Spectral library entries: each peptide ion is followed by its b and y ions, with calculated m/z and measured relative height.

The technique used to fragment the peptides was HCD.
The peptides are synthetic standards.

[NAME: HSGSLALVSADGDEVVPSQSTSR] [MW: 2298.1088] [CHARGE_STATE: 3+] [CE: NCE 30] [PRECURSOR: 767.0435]
Ion m/z|I(rel)|assignment
175.119|2|y1
225.098|1|b2
262.151|1|y2
277.140|1|b6^2+
333.682|2|b7^2+
363.199|1|y3
369.152|1|b4
381.691|24|y7^2+
383.216|4|b8^2+
426.732|3|b9^2+
431.225|5|y8^2+
450.231|5|y4
462.251|1|b10^2+
482.236|3|b5
519.764|1|b11^2+
548.275|1|b12^2+
553.273|10|b6
578.289|4|y5
605.789|1|b13^2+
665.321|7|y6
666.357|20|b7
670.310|3|b14^2+
719.844|1|b15^2+
762.374|100|y7
765.425|31|b8
852.457|5|b9
861.442|28|y8
923.495|3|b10
960.511|8|y9
1038.521|4|b11
1089.553|3|y10
1095.543|2|b12
1204.580|1|y11
1210.570|4|b13
1261.602|2|y12
1339.612|13|b14
1376.629|2|y13
1438.681|5|b15
1534.698|1|y15
1537.749|3|b16
$$$$

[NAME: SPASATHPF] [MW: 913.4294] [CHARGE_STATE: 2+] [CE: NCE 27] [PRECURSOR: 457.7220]
Ion m/z|I(rel)|assignment
166.086|10|y1
185.092|51|b2
256.129|23|b3
263.139|62|y2
326.656|2|b7^2+
330.161|1|y6^2+
343.161|6|b4
365.680|1|y7^2+
375.182|2|b8^2+
400.198|7|y3
414.198|100|b5
414.206|100|y8^2+
501.246|8|y4
515.246|2|b6
572.283|18|y5
652.305|9|b7
659.315|62|y6
730.352|82|y7
827.405|4|y8
$$$$

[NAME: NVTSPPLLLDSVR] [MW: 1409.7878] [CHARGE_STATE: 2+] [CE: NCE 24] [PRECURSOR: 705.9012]
Ion m/z|I(rel)|assignment
175.119|1|y1
214.119|56|b2
315.166|13|b3
361.219|2|y3
402.198|9|b4
456.779|1|y8^2+
476.246|3|y4
499.251|1|b5
505.306|100|y9^2+
548.822|7|y10^2+
589.330|5|y5
599.346|5|y11^2+
648.880|1|y12^2+
702.414|3|y6
709.388|1|b7
815.499|1|y7
822.472|1|b8
912.551|13|y8
935.556|1|b9
1009.604|88|y9
1050.583|1|b10
1096.636|36|y10
1197.684|73|y11
$$$$

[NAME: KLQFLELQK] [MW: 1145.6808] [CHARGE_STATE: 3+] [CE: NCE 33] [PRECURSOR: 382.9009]
Ion m/z|I(rel)|assignment
147.113|42|y1
185.626|3|b3^2+
194.631|2|y3^2+
242.186|13|b2
259.153|7|y4^2+
275.171|21|y2
315.702|2|b5^2+
370.245|31|b3
388.255|29|y3
517.298|100|y4
517.313|100|b4
630.382|13|y5
630.397|13|b5
759.440|3|b6
$$$$

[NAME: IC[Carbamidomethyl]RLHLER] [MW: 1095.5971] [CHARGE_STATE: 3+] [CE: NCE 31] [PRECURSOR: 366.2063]
Ion m/z|I(rel)|assignment
175.119|21|y1
209.126|1|y3^2+
215.615|1|b3^2+
274.122|1|b2
277.656|4|y4^2+
304.162|7|y2
334.198|1|y5^2+
340.687|4|b5^2+
397.229|1|b6^2+
412.248|6|y6^2+
417.246|20|y3
430.223|6|b3
492.264|100|y7^2+
543.307|1|b4
554.305|9|y4
667.389|9|y5
680.366|4|b5
$$$$

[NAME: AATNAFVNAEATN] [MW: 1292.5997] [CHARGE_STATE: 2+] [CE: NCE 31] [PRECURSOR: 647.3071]
Ion m/z|I(rel)|assignment
133.061|100|y1
143.081|8|b2
234.108|66|y2
244.129|9|b3
305.146|14|y3
358.172|13|b4
429.209|27|b5
434.188|9|y4
505.225|7|y5
576.278|15|b6
619.268|7|y6
675.346|12|b7
718.337|6|y7
789.389|6|b8
860.426|12|b9
865.405|2|y8
989.469|8|b10
1060.506|3|b11
$$$$

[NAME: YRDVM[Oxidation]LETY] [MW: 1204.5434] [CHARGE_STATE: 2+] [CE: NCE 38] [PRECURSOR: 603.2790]
Ion m/z|I(rel)|assignment
182.081|100|y1
267.637|4|b4^2+
283.129|53|y2
320.172|8|b2
341.155|18|b5^2+
397.697|1|b6^2+
435.199|27|b3
512.742|1|b8^2+
534.267|51|b4
681.302|67|b5
794.387|20|b6
923.429|20|b7
1024.477|2|b8
$$$$

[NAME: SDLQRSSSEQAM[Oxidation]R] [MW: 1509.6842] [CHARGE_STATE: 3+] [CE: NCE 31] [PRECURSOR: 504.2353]
Ion m/z|I(rel)|assignment
175.119|12|y1
197.099|2|y3^2+
203.066|35|b2
261.129|3|y4^2+
300.659|3|b5^2+
316.150|6|b3
322.154|9|y2
369.166|2|y6^2+
393.191|37|y3
431.207|4|b8^2+
495.728|3|b9^2+
521.250|38|y4
534.249|25|y9^2+
598.278|64|y10^2+
600.310|7|b5
650.293|10|y5
654.820|100|y11^2+
687.342|4|b6
712.333|25|y12^2+
737.325|11|y6
774.374|11|b7
824.357|3|y7
861.406|8|b8
911.389|2|y8
990.449|9|b9
$$$$

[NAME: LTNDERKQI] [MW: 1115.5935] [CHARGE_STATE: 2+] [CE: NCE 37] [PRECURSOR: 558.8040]
Ion m/z|I(rel)|assignment
132.102|4|y1
215.139|24|b2
451.738|11|y7^2+
493.257|12|b8^2+
502.262|31|y8^2+
544.357|11|y4
673.399|53|y5
788.426|29|y6
857.448|11|b7
902.469|100|y7
1003.517|51|y8
$$$$

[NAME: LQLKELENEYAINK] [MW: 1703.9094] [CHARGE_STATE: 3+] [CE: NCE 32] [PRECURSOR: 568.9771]
Ion m/z|I(rel)|assignment
147.113|19|y1
223.142|1|y4^2+
242.150|92|b2
261.156|100|y2
304.674|7|y5^2+
306.689|1|b5^2+
355.234|13|b3
363.231|2|b6^2+
374.240|45|y3
426.217|1|y7^2+
427.753|4|b7^2+
445.277|77|y4
483.329|3|b4
484.774|4|b8^2+
549.295|8|b9^2+
608.340|88|y5
612.372|18|b5
630.827|1|b10^2+
666.346|1|b11^2+
675.849|27|y11^2+
725.456|14|b6
732.391|45|y12^2+
737.383|28|y6
779.909|8|b13^2+
796.420|8|y13^2+
851.426|30|y7
854.498|15|b7
968.541|7|b8
980.468|13|y8
1093.552|11|y9
1097.584|7|b9
1222.595|17|y10
1260.647|1|b10
1331.684|1|b11
1350.690|2|y11
$$$$

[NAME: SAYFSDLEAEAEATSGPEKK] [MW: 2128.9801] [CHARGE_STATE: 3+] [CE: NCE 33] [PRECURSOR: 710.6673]
Ion m/z|I(rel)|assignment
147.113|22|y1
159.076|61|b2
275.208|27|y2
322.140|58|b3
469.208|7|b4
501.303|20|y4
509.264|8|y10^2+
556.240|4|b5
558.325|36|y5
573.786|7|y11^2+
609.304|22|y12^2+
645.357|37|y6
673.825|18|y13^2+
730.367|26|y14^2+
746.404|43|y7
787.881|26|y15^2+
817.441|73|y8
831.397|100|y16^2+
904.931|56|y17^2+
946.484|58|y9
986.463|20|y18^2+
1017.521|83|y10
1146.564|63|y11
1217.601|80|y12
1346.643|42|y13
1459.728|8|y14
1661.786|4|y16
$$$$

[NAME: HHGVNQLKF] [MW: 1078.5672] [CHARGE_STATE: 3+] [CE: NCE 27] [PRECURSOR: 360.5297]
Ion m/z|I(rel)|assignment
138.066|13|b2^2+
166.086|66|y1
166.577|16|b3^2+
216.111|10|b4^2+
268.166|2|y4^2+
273.133|44|b5^2+
275.125|99|b2
294.181|60|y2
332.147|100|b3
337.162|17|b6^2+
407.265|31|y3
431.215|64|b4
535.324|11|y4
545.258|23|b5
649.367|28|y5
673.316|17|b6
786.401|7|b7
$$$$

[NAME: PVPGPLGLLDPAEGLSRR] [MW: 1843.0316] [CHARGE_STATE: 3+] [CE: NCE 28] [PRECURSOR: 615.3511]
Ion m/z|I(rel)|assignment
175.119|2|y1
197.128|26|b2
294.682|1|y5^2+
351.203|1|b4
443.249|21|y8^2+
500.762|1|y9^2+
557.304|5|y10^2+
588.358|1|y5
613.846|4|y11^2+
642.357|16|y12^2+
698.899|3|y13^2+
747.425|8|y14^2+
775.936|15|y15^2+
824.462|100|y16^2+
873.997|1|y17^2+
885.490|8|y8
959.556|1|b10
$$$$